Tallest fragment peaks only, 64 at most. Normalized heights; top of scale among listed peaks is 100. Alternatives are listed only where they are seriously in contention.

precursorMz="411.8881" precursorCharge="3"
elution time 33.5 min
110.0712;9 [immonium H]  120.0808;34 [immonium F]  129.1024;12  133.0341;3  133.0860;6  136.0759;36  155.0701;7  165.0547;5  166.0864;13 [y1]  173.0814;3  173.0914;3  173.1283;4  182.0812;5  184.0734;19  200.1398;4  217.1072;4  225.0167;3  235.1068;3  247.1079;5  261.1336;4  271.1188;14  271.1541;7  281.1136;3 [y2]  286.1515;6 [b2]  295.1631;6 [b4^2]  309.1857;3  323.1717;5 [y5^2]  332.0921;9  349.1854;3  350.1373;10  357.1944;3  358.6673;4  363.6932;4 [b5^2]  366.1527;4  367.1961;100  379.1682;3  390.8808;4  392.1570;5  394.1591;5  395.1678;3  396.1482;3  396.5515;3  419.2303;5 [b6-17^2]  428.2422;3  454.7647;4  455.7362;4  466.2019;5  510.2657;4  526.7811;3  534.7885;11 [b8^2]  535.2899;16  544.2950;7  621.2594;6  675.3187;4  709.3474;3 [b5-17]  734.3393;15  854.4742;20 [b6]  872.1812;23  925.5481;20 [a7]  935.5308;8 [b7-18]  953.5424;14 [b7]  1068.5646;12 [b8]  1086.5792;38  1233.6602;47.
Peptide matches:
1. REFRHKVDF (99%)
Modified residues: none
Elemental formula: C56H84N18O14
Calculated mass: 1232.6414 Da
Share of listed intensity explained: 26%
Observed mass: 1232.642 Da
Residues whose order the peaks leave open: R1-E2, F3-R4

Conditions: The biological source of the sample is Homo sapiens. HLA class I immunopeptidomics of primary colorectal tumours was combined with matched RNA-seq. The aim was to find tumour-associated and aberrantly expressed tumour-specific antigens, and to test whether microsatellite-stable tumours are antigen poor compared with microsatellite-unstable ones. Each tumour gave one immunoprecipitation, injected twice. Experimental condition: material: primary tumor tissue (large intestine); clinical group: colorectal adenocarcinoma; extract: HLA class I peptides (W6/32 immunoprecipitation). Take into account that no protease digestion was applied to these peptides. The experiment used Orbitrap Ascend as its mass spectrometer.